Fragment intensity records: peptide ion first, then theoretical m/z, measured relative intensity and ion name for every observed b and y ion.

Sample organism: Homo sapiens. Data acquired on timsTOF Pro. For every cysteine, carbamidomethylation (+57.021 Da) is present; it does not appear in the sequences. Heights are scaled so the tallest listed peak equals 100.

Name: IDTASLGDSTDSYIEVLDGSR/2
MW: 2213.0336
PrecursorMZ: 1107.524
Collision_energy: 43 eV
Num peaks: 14
319.172 89 y3
401.203 77 b4
434.199 100 y4
488.235 94 b5
547.283 66 y5
601.319 66 b6
646.352 10 y6
773.368 43 b8
775.394 72 y7
860.400 23 b9
888.479 64 y8
1051.542 21 y9
1253.601 24 y11
1613.729 53 y15

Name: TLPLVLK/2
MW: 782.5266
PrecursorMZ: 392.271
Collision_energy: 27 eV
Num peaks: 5
260.197 49 y2
359.265 70 y3
472.349 70 y4
569.402 100 y5
682.486 58 y6

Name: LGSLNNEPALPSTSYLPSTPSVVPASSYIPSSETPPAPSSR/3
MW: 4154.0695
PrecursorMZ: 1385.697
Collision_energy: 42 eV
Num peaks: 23
446.236 44 y4
485.272 28 b5
599.315 41 b6
606.796 46 y12 2+
711.378 100 y7
728.357 44 b7
812.426 29 y8
825.410 50 b8
896.447 77 b9
915.947 54 y18 2+
965.481 33 y19 2+
1009.531 65 b10
1058.531 40 y21 2+
1107.058 45 y22 2+
1157.582 43 y23 2+
1193.616 26 b12
1212.585 52 y12
1249.624 61 y25 2+
1306.166 30 y26 2+
1488.733 14 y14
1573.780 32 y31 2+
1630.322 35 y32 2+
1657.843 31 b16